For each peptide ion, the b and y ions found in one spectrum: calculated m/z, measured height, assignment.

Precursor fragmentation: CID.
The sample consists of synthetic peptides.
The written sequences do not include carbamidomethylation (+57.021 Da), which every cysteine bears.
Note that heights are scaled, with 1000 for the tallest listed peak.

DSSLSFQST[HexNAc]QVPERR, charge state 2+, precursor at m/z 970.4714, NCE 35
331.220[40] [y2]
557.315[20] [y4]
725.868[20] [y10(2+)]
769.384[10] [y11(2+)]
784.442[10] [y6]
825.926[10] [y12(2+)]
869.442[510] [y13(2+)]
912.958[1000] [y14(2+)]
1737.877[20] [y13]
1765.824[20] [b14]

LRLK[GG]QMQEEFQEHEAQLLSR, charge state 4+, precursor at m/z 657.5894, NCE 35
244.663[10] [y4(2+)]
262.151[40] [y2]
270.192[90] [b2]
313.211[40] [b4(2+)]
318.510[10] [y8(3+)]
344.211[10] [y6(2+)]
375.235[70] [y3]
377.240[80] [b5(2+)]
381.210[10] [b8(3+)]
383.277[60] [b3]
408.732[10] [y7(2+)]
424.224[20] [b9(3+)]
442.760[160] [b6(2+)]
453.233[20] [y11(3+)]
473.247[80] [b10(3+)]
477.262[50] [y8(2+)]
488.319[140] [y4]
496.248[30] [y12(3+)]
506.790[150] [b7(2+)]
539.262[30] [y13(3+)]
541.783[70] [y9(2+)]
558.947[20] [b12(3+)]
571.311[130] [b8(2+)]
581.948[120] [y14(3+)]
604.633[100] [b13(3+)]
605.812[70] [y10(2+)]
616.378[120] [y5]
625.414[430] [b4]
635.832[180] [b9(2+)]
647.648[230] [b14(3+)]
668.314[30] [y16(3+)]
671.327[80] [b15(3+)]
679.347[230] [y11(2+)]
687.415[160] [y6]
709.366[30] [b10(2+)]
714.013[110] [b16(3+)]
743.868[290] [y12(2+)]
749.027[40] [y17(3+)]
751.708[50] [b17(3+)]
753.473[210] [b5]
773.396[70] [b11(2+)]
786.722[110] [y18(3+)]
789.402[60] [b18(3+)]
808.389[1000] [y13(2+)]
816.457[130] [y7]
818.413[50] [b19(3+)]
837.917[50] [b12(2+)]
838.755[100] [y19(3+)]
872.418[300] [y14(2+)]
884.513[110] [b6]
906.446[20] [b13(2+)]
937.939[160] [y15(2+)]
953.516[50] [y8]
970.968[20] [b14(2+)]
1001.968[70] [y16(2+)]
1006.486[20] [b15(2+)]
1012.572[30] [b7]
1070.516[60] [b16(2+)]
1082.559[30] [y9]
1141.615[10] [b8]

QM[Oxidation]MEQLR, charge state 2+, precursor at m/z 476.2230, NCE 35
175.119[353] [y1]
276.101[118] [b2]
288.203[1000] [y2]
338.676[118] [y5(2+)]
407.142[59] [b3]
412.194[177] [y6(2+)]
416.262[941] [y3]
536.184[59] [b4]
545.304[647] [y4]
676.345[765] [y5]
777.327[59] [b6]
823.380[118] [y6]

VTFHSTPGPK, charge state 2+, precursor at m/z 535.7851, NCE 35
201.123[71] [b2]
244.166[36] [y2]
301.187[71] [y3]
362.193[322] [y7(2+)]
398.240[286] [y4]
435.727[1000] [y8(2+)]
485.251[214] [b4]
486.251[500] [y9(2+)]
499.287[214] [y5]
572.283[107] [b5]
586.320[571] [y6]
673.330[179] [b6]
723.378[393] [y7]
870.447[250] [y8]
924.457[36] [b9]

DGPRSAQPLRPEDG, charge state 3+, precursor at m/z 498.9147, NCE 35
173.056[20] [b2]
191.066[20] [y2]
270.108[30] [b3]
292.643[60] [b6(2+)]
356.672[910] [b7(2+)]
392.203[960] [y7(2+)]
405.199[60] [b8(2+)]
417.162[80] [y4]
426.210[20] [b4]
456.233[20] [y8(2+)]
461.741[90] [b9(2+)]
539.791[150] [b10(2+)]
573.263[80] [y5]
584.279[80] [b6]
588.318[20] [b11(2+)]
652.839[180] [b12(2+)]
661.844[60] [y12(2+)]
686.347[50] [y6]
710.352[120] [b13(2+)]
712.337[490] [b7]
783.400[1000] [y7]

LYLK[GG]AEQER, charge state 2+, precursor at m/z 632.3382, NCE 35
277.155[220] [b2]
304.162[80] [y2]
390.239[60] [b3]
432.220[240] [y3]
437.723[130] [y6(2+)]
494.265[1000] [y7(2+)]
561.263[250] [y4]
575.796[270] [y8(2+)]
703.414[120] [b5]
832.456[90] [b6]
874.438[430] [y6]
960.515[60] [b7]
987.522[250] [y7]
1089.557[60] [b8]

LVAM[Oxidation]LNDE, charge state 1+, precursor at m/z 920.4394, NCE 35
284.197[10] [b3]
431.232[150] [b4]
490.214[120] [y4]
544.316[210] [b5]
637.250[210] [y5]
658.359[280] [b6]
708.287[670] [y6]
773.386[1000] [b7]
807.355[30] [y7]

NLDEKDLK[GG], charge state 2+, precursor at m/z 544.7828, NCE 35
228.134[240] [b2]
261.156[280] [y1]
343.161[50] [b3]
373.706[20] [y5(2+)]
374.240[140] [y2]
431.219[30] [y6(2+)]
472.204[50] [b4]
487.761[470] [y7(2+)]
489.267[50] [y3]
600.299[20] [b5]
617.362[100] [y4]
715.326[140] [b6]
746.404[210] [y5]
828.410[330] [b7]
861.431[1000] [y6]
974.515[30] [y7]

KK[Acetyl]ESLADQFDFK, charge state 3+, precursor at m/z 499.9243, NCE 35
147.113[40] [y1]
205.108[30] [y3(2+)]
258.145[30] [b4(2+)]
278.642[40] [y4(2+)]
294.181[260] [y2]
299.208[60] [b2]
314.687[220] [b5(2+)]
342.671[190] [y5(2+)]
350.205[630] [b6(2+)]
400.185[620] [y6(2+)]
407.719[720] [b7(2+)]
409.208[240] [y3]
428.250[110] [b3]
435.703[860] [y7(2+)]
471.748[970] [b8(2+)]
492.245[40] [y8(2+)]
515.282[140] [b4]
535.761[40] [y9(2+)]
545.282[250] [b9(2+)]
556.277[630] [y4]
600.283[90] [y10(2+)]
602.796[460] [b10(2+)]
628.366[1000] [b5]
676.330[300] [b11(2+)]
684.335[370] [y5]
685.335[190] [y11(2+)]
699.404[510] [b6]
799.362[690] [y6]
814.430[170] [b7]
870.399[290] [y7]
942.489[20] [b8]

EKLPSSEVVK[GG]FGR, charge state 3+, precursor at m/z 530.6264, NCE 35
175.119[70] [y1]
232.140[180] [y2]
258.145[40] [b2]
311.177[260] [y4(2+)]
321.676[20] [b6(2+)]
360.711[500] [y5(2+)]
371.229[110] [b3]
379.209[840] [y3]
386.198[10] [b7(2+)]
410.245[250] [y6(2+)]
435.732[130] [b8(2+)]
468.282[30] [b4]
474.767[40] [y7(2+)]
485.266[100] [b9(2+)]
518.283[290] [y8(2+)]
555.314[20] [b5]
561.799[70] [y9(2+)]
606.335[300] [b10(2+)]
610.325[1000] [y10(2+)]
621.347[700] [y4]
642.346[20] [b6]
666.867[440] [y11(2+)]
679.869[80] [b11(2+)]
708.380[110] [b12(2+)]
720.415[450] [y5]
730.915[50] [y12(2+)]
771.388[60] [b7]
819.484[70] [y6]
870.457[100] [b8]
969.525[40] [b9]

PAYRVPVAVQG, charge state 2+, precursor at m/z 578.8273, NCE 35
204.098[100] [y2]
303.166[40] [y3]
374.203[20] [y4]
392.229[30] [b7(2+)]
427.748[110] [b8(2+)]
477.282[230] [b9(2+)]
488.262[40] [b4]
541.311[1000] [b10(2+)]
570.325[260] [y6]
587.330[80] [b5]
669.393[10] [y7]
783.451[110] [b7]
854.488[170] [b8]
953.557[410] [b9]
988.557[20] [y9]

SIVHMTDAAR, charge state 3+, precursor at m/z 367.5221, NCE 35
201.123[100] [b2]
317.193[10] [y3]
335.173[10] [b6(2+)]
401.187[20] [y7(2+)]
432.220[20] [y4]
450.721[1000] [y8(2+)]
507.263[10] [y9(2+)]
533.268[10] [y5]
664.308[10] [y6]